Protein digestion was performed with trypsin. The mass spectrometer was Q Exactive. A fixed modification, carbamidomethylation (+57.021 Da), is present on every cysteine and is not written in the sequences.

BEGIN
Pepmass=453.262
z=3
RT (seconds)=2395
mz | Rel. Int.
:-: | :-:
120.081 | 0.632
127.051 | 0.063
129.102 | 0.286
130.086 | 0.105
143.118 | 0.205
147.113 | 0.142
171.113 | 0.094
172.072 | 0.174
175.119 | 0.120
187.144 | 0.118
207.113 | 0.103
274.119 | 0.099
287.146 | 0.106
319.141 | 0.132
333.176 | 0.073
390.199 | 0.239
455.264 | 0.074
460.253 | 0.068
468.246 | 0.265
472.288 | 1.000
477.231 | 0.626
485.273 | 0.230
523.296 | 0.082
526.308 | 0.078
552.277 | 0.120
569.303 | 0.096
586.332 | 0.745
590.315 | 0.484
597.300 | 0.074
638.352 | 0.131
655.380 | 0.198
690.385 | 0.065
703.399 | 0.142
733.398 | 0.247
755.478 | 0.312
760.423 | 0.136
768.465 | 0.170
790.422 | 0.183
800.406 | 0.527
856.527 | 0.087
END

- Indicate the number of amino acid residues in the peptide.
  Residue count: 13.

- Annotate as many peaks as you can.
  {"477.23": "y5", "590.32": "y6", "129.10": "y1-H2O", "468.25": "b4-NH3", "390.20": "y4", "485.27": "b4", "655.38": "b6", "768.47": "b7", "147.11": "y1", "703.40": "y7", "760.42": "y8", "638.35": "b6-NH3", "287.15": "y6-NH3 2+", "130.09": "y1-NH3", "333.18": "y3"}

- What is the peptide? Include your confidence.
  KLENIGLLSGGEK (99%)
Probable co-eluting peptide: NGFNPLSR/2 at m/z 452.74, with b2 172.07, y1 175.12, b3 319.14, y4 472.29, y5 586.33, y6 733.40, y7 790.42